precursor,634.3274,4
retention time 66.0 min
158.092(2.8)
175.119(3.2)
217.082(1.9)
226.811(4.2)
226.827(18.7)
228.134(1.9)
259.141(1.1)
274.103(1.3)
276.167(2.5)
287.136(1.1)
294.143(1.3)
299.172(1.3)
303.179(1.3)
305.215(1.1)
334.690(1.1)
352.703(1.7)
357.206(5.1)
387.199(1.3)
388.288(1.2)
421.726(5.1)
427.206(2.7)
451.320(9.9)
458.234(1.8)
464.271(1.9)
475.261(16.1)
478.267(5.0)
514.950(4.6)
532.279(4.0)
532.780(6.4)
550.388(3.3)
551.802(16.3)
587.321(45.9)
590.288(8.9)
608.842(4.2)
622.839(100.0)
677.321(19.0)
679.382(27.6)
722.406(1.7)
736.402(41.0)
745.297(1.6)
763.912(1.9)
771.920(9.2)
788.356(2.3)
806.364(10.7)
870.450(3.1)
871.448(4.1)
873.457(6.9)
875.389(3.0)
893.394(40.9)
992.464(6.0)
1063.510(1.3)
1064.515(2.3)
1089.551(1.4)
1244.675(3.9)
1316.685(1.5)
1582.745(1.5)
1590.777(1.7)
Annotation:
- 175.119: y1
- 276.167: y2
- 475.261: y4
- 590.288: y5
- 677.321: y6
- 806.364: y7
- 893.394: y8
- 992.464: y9
- 1063.510: y10
- 357.206: b3 2+
- 421.726: b4 2+
- 478.267: b5 2+
- 551.802: b6 2+
- 587.321: b7 2+
- 1244.675: b8
- 622.839: b8 2+
- 679.382: b9 2+
- 736.402: b10 2+
- 771.920: b11 2+
- 514.950: b11 3+
- 158.092: y1-NH3
- 259.141: y2-NH3
- 387.199: y3-NH3
- 458.234: y4-NH3
- 287.136: y5-NH3 2+
- 788.356: y7-H2O
- 875.389: y8-H2O
- 217.082: internal-SE
- 228.134: internal-IN
- 274.103: internal-SDA
- 299.172: internal-AIN
- 305.215: cleaved tag
Likeliest peptide: (tmtpro)-RHDEIFAAINAVSESDAQTR
Confidence in the match: confident, 99%
Modifications: a TMTpro tag on the N-terminus | Monoisotopic mass: 2533.2846 Da | Mass error: -1.6 ppm | Intensity explained: 81% | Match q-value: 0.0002 | Precursor neutral mass: 2533.280 Da

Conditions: The protein sample was treated with trypsin for digestion. Measured on Orbitrap Fusion Lumos.